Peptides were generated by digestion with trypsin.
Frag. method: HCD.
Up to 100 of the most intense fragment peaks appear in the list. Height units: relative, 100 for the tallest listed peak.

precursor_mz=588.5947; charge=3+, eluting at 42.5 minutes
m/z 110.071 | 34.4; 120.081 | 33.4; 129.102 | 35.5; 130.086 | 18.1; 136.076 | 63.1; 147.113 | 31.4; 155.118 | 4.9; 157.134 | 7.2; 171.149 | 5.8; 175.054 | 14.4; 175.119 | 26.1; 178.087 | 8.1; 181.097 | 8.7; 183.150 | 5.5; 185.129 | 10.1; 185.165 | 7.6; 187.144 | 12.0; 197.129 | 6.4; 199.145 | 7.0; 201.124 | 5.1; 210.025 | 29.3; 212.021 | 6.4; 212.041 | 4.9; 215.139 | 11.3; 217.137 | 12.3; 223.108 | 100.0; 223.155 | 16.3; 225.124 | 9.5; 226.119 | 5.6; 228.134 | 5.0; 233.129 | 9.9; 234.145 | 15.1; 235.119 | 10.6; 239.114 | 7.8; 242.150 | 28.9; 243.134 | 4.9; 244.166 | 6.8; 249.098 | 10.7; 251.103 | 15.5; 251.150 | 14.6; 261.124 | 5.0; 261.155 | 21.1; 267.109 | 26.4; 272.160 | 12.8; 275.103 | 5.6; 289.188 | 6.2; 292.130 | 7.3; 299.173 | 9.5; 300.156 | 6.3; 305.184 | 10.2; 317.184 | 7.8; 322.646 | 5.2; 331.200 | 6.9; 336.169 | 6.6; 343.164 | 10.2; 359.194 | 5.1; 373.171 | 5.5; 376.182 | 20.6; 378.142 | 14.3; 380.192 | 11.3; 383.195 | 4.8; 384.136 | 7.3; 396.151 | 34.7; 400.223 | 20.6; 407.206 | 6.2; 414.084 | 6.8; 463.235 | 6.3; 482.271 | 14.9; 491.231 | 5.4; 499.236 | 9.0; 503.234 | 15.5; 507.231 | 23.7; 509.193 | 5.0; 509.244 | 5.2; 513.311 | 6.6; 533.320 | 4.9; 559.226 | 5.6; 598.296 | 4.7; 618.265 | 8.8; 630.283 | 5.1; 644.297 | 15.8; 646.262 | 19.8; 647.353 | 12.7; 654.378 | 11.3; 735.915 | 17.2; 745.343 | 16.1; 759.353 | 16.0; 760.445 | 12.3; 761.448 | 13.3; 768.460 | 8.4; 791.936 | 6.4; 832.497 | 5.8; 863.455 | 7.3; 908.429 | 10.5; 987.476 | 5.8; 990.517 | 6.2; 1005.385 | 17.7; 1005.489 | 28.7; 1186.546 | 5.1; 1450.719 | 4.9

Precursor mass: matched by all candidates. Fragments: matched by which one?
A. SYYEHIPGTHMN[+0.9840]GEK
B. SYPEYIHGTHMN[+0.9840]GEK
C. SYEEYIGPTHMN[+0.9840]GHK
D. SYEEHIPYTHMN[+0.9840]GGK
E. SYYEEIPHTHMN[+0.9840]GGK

Which one? D, SYEEHIPYTHMN[+0.9840]GGK. Compare the matched b and y ions: 2 for A, 3 for B, 3 for C, 10 for D and 8 for E.

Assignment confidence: confident, 99%
Peaks accounted for:
- Imm-H, 110.071
- y1-H2O, 129.102
- y1-NH3, 130.086
- Imm-Y, 136.076
- y1, 147.113
- a2, 223.108
- b2, 251.103
- y3, 261.155
- y6++, 322.646
- y7++, 373.171
- y4, 376.182
- internal EEH-H2O, 378.142
- internal HMN[+0.9840], 384.136
- internal EEH, 396.151
- internal PYTH, 499.236
- y9++, 503.234
- y5, 507.231
- b4, 509.193
- y6, 644.297
- b5, 646.262
- y7, 745.343